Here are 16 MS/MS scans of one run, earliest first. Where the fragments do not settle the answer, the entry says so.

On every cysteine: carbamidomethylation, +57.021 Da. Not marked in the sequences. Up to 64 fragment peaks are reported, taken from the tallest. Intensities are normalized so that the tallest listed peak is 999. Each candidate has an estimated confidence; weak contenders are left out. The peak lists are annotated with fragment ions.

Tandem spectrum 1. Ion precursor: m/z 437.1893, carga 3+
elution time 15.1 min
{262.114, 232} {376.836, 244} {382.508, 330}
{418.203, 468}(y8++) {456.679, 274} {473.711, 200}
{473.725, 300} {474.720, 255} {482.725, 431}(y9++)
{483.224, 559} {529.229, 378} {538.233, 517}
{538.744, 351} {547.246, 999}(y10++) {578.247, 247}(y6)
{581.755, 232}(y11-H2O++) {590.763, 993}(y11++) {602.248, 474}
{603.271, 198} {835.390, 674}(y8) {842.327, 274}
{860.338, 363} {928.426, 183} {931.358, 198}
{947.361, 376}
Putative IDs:
1. ESEETRGDGDSK [90%]
Modifications: none
Elemental formula: C49H80N16O26
Intensity explained: 41%

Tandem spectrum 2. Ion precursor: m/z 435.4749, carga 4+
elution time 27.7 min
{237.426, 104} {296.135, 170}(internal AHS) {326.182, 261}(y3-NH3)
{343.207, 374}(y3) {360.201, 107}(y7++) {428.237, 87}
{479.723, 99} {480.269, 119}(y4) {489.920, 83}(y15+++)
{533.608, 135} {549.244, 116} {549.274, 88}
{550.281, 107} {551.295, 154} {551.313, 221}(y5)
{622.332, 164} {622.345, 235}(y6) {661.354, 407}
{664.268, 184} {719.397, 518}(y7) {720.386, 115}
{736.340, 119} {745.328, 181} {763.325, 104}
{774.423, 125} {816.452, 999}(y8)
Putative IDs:
1. AAEGEAAHSVPPAAHPAR [90%]
Modifications: none
Elemental formula: C74H115N25O24
Intensity explained: 57%

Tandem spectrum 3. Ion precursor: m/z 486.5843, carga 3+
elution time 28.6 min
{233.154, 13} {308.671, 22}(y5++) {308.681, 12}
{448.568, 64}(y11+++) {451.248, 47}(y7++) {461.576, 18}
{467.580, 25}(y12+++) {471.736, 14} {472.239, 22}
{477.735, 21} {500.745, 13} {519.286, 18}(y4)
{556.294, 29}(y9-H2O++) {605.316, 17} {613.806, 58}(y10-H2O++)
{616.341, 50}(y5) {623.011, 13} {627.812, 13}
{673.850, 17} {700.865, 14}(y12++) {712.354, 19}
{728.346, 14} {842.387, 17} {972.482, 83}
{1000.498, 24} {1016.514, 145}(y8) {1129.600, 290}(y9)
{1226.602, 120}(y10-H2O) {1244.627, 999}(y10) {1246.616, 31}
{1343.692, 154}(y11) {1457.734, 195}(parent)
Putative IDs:
1. GGVDLDREPESKR [99%]
Modifications: none
Elemental formula: C59H100N20O23
Intensity explained: 86%

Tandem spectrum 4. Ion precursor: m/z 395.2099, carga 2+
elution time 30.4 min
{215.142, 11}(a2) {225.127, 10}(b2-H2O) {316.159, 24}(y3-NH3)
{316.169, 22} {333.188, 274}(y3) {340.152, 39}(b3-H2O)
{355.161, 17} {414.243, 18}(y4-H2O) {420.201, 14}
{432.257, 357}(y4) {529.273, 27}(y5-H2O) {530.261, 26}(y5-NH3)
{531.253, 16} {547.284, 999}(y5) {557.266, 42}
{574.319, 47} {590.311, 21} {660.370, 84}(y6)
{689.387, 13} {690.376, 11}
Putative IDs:
1. EIDVSAR [65%]
2. ELDVSAR [30%]
The sequence fits with Ile and with Leu.

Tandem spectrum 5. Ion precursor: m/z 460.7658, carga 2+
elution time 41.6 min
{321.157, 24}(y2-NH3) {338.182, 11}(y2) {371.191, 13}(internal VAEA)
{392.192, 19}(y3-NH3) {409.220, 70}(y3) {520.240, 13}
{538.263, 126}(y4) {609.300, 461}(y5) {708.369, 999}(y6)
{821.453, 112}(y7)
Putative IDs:
1. VIVAEAYR [99%]
Modifications: none
Elemental formula: C42H69N11O12
Intensity explained: 99%

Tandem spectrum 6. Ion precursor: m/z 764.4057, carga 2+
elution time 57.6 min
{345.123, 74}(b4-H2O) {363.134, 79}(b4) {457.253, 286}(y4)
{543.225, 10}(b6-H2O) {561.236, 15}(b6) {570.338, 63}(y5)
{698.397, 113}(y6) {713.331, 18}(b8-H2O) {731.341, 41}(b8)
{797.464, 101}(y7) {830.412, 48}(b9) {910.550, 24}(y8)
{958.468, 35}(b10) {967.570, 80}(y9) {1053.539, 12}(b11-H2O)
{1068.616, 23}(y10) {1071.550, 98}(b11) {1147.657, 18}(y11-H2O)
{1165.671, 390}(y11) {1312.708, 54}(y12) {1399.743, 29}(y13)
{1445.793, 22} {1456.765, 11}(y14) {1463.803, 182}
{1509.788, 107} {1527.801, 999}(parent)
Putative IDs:
1. AGSM[+15.9949]PTGLVQIPNAR [99%]
Modifications: oxidation on M4
Elemental formula: C64H110N20O21S
Intensity explained: 89%
Protein: Virion protein (A0A6M4B7P5)

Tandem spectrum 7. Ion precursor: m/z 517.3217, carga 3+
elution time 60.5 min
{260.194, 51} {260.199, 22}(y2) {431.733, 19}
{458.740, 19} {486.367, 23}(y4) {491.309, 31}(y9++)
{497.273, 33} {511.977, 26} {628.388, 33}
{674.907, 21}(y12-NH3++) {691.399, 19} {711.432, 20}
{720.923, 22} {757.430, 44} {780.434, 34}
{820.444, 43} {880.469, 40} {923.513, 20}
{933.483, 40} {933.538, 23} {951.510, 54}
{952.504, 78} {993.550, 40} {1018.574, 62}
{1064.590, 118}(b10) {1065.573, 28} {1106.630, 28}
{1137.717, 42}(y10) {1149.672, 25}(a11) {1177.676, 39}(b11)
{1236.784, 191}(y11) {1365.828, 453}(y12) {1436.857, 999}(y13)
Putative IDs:
1. IAEVRPQVNGIILK [99%]
Modifications: none
Elemental formula: C70H124N20O19
Intensity explained: 72%

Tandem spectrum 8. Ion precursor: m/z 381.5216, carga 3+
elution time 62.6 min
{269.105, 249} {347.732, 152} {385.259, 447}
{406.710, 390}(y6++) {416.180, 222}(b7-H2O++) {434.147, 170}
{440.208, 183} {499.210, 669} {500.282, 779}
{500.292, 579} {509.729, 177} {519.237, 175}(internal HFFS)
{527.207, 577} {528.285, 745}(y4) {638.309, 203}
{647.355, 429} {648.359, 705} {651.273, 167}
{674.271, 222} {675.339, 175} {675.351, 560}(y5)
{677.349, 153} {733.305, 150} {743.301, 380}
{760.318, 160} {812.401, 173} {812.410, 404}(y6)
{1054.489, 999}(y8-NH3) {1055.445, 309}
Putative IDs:
1. AQMHFFSFK [90%]
Modifications: none
Elemental formula: C55H75N13O12S
Intensity explained: 33%

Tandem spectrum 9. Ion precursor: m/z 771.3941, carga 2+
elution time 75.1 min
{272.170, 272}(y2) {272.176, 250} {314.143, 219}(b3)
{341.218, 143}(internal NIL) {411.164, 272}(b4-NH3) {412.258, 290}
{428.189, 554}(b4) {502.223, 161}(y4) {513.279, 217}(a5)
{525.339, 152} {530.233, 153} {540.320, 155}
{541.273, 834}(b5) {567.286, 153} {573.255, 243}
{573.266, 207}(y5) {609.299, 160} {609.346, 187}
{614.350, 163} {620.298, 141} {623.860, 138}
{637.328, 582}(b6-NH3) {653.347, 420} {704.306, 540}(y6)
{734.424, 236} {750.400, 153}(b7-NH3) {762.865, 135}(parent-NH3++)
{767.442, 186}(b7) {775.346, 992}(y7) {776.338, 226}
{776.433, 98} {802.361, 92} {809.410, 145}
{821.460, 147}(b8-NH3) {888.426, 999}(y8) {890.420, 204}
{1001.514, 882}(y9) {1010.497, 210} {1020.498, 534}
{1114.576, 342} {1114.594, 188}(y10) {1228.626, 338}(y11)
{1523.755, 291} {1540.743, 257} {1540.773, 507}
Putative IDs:
1. NAQNILLAMADDPR [99%]
Modifications: none
Elemental formula: C64H108N20O22S
Intensity explained: 58%

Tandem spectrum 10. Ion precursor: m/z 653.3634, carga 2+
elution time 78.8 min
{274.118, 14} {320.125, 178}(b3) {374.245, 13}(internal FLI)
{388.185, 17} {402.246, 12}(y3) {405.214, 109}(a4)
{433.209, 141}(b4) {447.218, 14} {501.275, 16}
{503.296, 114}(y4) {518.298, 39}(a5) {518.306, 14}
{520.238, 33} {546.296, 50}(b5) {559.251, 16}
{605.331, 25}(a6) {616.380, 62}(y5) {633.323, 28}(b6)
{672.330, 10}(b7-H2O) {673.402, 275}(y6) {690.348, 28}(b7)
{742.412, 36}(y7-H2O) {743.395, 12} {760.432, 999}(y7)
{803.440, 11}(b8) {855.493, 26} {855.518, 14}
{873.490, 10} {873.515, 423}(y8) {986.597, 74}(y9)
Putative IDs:
1. GDFLISGITLNR [99%]
Modifications: none
Elemental formula: C58H96N16O18
Intensity explained: 93%

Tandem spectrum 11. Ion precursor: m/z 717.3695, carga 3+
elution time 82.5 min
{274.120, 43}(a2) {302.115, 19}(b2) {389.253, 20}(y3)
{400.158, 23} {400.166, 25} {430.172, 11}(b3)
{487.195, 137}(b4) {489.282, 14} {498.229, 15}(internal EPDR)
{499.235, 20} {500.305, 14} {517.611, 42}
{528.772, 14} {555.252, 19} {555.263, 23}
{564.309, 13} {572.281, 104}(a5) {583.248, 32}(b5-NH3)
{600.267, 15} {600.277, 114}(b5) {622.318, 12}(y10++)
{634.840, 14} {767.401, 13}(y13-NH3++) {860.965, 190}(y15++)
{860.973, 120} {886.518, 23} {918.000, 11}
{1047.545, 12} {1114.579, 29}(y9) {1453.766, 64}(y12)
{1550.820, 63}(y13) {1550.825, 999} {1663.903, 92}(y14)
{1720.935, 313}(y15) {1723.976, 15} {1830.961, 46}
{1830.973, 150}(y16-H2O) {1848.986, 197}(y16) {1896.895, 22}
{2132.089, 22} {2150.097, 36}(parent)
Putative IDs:
1. DWQGLPPLEPDRLEDTLR [90%]
Modifications: none
Elemental formula: C95H148N26O31
Intensity explained: 52%

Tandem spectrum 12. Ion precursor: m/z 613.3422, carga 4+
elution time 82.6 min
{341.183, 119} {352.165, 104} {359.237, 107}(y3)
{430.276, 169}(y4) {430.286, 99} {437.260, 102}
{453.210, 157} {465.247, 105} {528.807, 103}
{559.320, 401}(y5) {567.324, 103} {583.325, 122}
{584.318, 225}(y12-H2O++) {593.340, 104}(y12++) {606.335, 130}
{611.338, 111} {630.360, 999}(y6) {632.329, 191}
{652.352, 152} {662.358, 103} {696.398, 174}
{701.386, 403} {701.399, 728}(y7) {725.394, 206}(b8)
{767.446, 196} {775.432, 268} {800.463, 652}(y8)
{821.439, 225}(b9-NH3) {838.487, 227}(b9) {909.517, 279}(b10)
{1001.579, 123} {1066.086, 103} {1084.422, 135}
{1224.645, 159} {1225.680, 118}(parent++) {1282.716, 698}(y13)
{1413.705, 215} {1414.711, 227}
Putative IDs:
1. AALGANINLAASTPQGSLVAAEAIAR [90%]
Modifications: none
Elemental formula: C105H180N32O35
Intensity explained: 58%
Protein: Baseplate protein J-like barrel domain-containing protein (A0A6M4B7M4)

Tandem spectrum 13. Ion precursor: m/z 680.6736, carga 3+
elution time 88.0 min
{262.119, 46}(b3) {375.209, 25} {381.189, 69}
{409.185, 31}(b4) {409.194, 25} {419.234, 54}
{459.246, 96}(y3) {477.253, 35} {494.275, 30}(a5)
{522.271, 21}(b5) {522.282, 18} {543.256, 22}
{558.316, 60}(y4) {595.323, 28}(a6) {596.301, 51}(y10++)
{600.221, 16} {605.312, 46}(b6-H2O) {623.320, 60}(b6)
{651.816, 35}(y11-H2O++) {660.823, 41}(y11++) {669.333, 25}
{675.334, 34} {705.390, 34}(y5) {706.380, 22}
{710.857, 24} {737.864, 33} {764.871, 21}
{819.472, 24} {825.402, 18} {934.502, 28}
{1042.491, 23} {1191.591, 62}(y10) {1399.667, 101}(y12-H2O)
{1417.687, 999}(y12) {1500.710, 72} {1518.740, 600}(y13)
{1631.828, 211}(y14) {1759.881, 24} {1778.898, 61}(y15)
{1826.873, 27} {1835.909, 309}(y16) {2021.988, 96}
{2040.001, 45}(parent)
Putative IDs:
1. GFGFITPESGNDLFVHFR [99%]
Modifications: none
Elemental formula: C96H134N24O26
Intensity explained: 80%

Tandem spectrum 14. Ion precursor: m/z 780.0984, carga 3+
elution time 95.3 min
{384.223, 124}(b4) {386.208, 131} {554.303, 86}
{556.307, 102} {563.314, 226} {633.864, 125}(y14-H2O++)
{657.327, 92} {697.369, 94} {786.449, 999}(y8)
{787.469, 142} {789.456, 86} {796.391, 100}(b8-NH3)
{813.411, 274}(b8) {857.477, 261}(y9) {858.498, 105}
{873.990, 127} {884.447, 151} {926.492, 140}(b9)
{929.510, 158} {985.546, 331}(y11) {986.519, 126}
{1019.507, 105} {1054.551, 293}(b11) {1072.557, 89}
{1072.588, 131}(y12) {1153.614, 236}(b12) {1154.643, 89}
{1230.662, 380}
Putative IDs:
1. IAQALDNSLAGVISGAAGLDIAAAR [90%]
Modifications: none
Elemental formula: C100H172N30O34
Intensity explained: 57%

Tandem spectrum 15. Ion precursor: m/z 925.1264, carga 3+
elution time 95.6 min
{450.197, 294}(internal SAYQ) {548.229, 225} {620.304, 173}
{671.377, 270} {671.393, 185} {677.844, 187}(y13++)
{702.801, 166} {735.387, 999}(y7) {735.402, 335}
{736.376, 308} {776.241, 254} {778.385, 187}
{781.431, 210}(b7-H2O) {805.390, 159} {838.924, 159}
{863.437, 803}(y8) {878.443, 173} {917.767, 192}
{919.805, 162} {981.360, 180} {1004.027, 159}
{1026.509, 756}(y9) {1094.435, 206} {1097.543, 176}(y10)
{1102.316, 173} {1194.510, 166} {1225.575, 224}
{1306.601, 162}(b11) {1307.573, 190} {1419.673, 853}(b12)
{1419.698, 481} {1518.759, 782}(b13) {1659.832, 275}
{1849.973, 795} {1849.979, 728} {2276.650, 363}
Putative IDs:
1. LLVPFDNDYDNIVASAYQGTLM[+15.9949]AAR [90%]
Modifications: oxidation on M22
Elemental formula: C123H189N31O40S
Intensity explained: 43%

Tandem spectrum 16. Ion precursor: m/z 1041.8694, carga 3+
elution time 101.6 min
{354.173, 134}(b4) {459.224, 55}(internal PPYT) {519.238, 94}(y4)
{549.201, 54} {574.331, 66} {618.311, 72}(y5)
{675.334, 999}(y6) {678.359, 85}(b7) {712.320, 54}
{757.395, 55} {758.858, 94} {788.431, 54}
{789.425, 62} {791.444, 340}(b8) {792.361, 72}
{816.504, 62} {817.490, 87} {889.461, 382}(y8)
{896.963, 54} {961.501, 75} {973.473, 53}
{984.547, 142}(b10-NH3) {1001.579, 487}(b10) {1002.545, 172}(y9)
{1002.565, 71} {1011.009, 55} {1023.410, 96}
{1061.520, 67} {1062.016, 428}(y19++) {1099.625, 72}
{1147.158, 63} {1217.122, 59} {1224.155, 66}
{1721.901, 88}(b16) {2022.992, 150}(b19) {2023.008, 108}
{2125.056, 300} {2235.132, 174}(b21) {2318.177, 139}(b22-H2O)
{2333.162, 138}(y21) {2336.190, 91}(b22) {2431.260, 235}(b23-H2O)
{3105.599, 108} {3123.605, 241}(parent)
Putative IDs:
1. GQPAPLNLPIPPYTFDADDVITIGVDQEK [90%]
Modifications: none
Elemental formula: C142H219N33O46
Intensity explained: 71%

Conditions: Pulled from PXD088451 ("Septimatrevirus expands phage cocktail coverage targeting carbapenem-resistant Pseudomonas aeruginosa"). Proteins were cut into peptides with trypsin. Analysis was carried out on timsTOF HT.